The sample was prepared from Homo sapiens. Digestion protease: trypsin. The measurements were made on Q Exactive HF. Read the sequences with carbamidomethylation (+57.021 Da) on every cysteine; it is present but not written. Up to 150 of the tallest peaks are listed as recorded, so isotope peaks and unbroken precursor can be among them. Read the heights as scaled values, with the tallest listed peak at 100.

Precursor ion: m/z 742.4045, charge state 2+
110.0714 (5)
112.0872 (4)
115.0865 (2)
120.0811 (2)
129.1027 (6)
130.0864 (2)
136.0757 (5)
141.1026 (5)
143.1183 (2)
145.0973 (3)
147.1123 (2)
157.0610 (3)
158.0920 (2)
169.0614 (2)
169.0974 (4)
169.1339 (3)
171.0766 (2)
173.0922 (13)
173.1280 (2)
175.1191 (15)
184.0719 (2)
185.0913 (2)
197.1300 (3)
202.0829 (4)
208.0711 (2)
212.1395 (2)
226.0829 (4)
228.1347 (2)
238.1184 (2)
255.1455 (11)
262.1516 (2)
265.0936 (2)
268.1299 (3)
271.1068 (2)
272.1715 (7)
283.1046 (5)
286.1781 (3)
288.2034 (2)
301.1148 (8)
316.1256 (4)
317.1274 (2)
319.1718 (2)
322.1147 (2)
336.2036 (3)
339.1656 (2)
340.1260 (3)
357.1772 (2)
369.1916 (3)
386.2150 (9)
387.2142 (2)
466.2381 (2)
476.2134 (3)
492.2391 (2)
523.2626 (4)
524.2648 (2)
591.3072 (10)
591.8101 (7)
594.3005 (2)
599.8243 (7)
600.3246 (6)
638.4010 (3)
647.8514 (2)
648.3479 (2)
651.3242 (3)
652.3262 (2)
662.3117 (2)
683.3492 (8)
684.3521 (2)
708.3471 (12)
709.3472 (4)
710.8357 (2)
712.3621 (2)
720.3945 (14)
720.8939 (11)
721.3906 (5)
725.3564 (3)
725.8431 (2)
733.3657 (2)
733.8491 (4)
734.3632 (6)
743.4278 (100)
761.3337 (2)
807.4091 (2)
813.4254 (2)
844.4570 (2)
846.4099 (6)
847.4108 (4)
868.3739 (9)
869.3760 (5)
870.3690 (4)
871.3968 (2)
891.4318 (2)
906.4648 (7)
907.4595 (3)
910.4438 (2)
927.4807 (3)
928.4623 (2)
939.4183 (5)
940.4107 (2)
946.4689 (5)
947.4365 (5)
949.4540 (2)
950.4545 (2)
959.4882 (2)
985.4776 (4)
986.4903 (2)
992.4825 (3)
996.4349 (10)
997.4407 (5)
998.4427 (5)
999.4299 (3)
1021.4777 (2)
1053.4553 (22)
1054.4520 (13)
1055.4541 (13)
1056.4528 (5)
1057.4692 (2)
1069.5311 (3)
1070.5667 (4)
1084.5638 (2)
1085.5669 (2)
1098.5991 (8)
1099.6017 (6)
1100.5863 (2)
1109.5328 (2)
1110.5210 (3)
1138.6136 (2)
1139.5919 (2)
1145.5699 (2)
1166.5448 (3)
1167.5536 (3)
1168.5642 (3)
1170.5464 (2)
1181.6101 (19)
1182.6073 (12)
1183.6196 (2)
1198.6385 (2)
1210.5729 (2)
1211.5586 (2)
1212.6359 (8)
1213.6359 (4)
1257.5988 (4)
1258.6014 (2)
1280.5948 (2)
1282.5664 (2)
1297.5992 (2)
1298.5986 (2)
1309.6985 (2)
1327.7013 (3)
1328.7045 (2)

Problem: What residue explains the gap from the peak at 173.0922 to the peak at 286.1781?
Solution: The step is 113.0859; leucine or isoleucine (L/I) has residue mass 113.0841 and matches it.

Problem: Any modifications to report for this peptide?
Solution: No modification to report.

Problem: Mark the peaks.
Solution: y1 (175.1191) | y2 (272.1715) | y3 (386.2150) | y6 (683.3492) | y7 (846.4099) | y10 (1198.6385) | y10²⁺ (599.8243) | b2 (173.0922) | b3 (286.1781) | b6 (638.4010) | b10 (1098.5991) | b11 (1212.6359) | b12 (1309.6985) | y1-NH3 (158.0920) | y2-NH3 (255.1455) | y3-NH3 (369.1916) | y8-NH3 (985.4776) | y9-NH3 (1084.5638) | y10-NH3 (1181.6101) | y10-NH3²⁺ (591.3072) | y11-NH3²⁺ (647.8514) | a2 (145.0973) | imm(R-NH3) (112.0872) | imm(Y) (136.0757) | y10-NH3²⁺ M+1 (591.8101) | y10²⁺ M+1 (600.3246) | y11-NH3²⁺ M+1 (648.3479) | y6 M+1 (684.3521) | y7 M+1 (847.4108) | y9-NH3 M+1 (1085.5669) | b10 M+1 (1099.6017) | y10-NH3 M+1 (1182.6073) | y10-NH3 M+2 (1183.6196) | b11 M+1 (1213.6359)

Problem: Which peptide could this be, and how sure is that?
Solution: TAIPVRYPAENPR
Estimated confidence: high, 99%

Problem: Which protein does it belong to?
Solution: Arylsulfatase I (ARSI, Q5FYB1), residues 498 to 510.

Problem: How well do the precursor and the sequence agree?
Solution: The computed m/z is 742.4044; the error is therefore +0.1 ppm.

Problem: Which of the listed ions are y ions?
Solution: y1, y2, y3, y6, y7 and y10.